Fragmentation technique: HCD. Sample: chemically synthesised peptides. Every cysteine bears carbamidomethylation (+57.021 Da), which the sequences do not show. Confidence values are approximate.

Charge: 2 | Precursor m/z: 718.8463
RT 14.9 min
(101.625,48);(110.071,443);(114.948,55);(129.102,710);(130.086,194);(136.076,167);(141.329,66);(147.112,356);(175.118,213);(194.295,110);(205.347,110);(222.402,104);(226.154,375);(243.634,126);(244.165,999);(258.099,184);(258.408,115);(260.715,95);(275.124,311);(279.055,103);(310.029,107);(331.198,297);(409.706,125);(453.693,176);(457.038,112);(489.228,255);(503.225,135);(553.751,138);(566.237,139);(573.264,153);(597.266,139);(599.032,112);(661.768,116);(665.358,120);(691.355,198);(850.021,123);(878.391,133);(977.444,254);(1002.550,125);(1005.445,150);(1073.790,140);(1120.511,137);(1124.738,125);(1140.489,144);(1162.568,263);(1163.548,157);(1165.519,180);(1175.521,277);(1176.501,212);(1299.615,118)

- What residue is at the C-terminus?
  Lysine, i.e. K.

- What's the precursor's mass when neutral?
  M = (m/z − 1.00728) × 2 = 1435.678 Da.

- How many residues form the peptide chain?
  Peptide length = 11 residues.

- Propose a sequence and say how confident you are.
  1) HHCREWVTSPK	0.99

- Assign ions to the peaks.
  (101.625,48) n/a;(110.071,443) imm H;(114.948,55) n/a;(129.102,710) y1-H2O;(130.086,194) y1-NH3;(136.076,167) n/a;(141.329,66) n/a;(147.112,356) y1;(175.118,213) n/a;(194.295,110) n/a;(205.347,110) n/a;(222.402,104) n/a;(226.154,375) y2-H2O;(243.634,126) n/a;(244.165,999) y2;(258.099,184) n/a;(258.408,115) n/a;(260.715,95) n/a;(275.124,311) b2;(279.055,103) n/a;(310.029,107) n/a;(331.198,297) y3;(409.706,125) n/a;(453.693,176) b6++;(457.038,112) n/a;(489.228,255) n/a;(503.225,135) b7++;(553.751,138) b8++;(566.237,139) n/a;(573.264,153) y9-NH3++;(597.266,139) b9++;(599.032,112) n/a;(661.768,116) n/a;(665.358,120) n/a;(691.355,198) n/a;(850.021,123) n/a;(878.391,133) n/a;(977.444,254) a7;(1002.550,125) y8;(1005.445,150) b7;(1073.790,140) n/a;(1120.511,137) n/a;(1124.738,125) n/a;(1140.489,144) n/a;(1162.568,263) y9;(1163.548,157) n/a;(1165.519,180) n/a;(1175.521,277) b9-H2O;(1176.501,212) b9-NH3;(1299.615,118) y10